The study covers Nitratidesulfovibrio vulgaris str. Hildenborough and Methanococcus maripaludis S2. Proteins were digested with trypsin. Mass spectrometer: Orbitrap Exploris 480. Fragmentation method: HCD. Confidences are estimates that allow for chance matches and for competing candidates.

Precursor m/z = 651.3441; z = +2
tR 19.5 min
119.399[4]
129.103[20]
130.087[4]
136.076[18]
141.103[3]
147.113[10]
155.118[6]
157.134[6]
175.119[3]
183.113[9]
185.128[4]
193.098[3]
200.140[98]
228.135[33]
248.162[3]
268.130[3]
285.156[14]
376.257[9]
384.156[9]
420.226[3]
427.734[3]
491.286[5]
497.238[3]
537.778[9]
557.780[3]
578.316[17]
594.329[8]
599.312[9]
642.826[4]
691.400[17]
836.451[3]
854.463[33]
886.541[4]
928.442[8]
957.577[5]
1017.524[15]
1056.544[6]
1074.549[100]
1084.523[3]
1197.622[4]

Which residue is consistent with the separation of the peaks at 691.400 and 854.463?
Delta = 163.063; match: tyrosine (Y) (residue mass 163.063).

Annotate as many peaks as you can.
* 147.113 = y1
* 248.162 = y2
* 376.257 = y3
* 491.286 = y4
* 578.316 = y5
* 691.400 = y6
* 854.463 = y7
* 427.734 = y7 2+
* 1017.524 = y8
* 1074.549 = y9
* 537.778 = y9 2+
* 228.135 = b2
* 285.156 = b3
* 129.103 = y1-H2O
* 130.087 = y1-NH3
* 836.451 = y7-H2O
* 1056.544 = y9-H2O
* 268.130 = b3-NH3
* 200.140 = a2
* 642.826 = p-NH3 2+
* 384.156 = int. GYY
* 497.238 = int. IGYY
* 136.076 = imm(Y)

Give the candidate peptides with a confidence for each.
NIGYYLSDKTK (99%)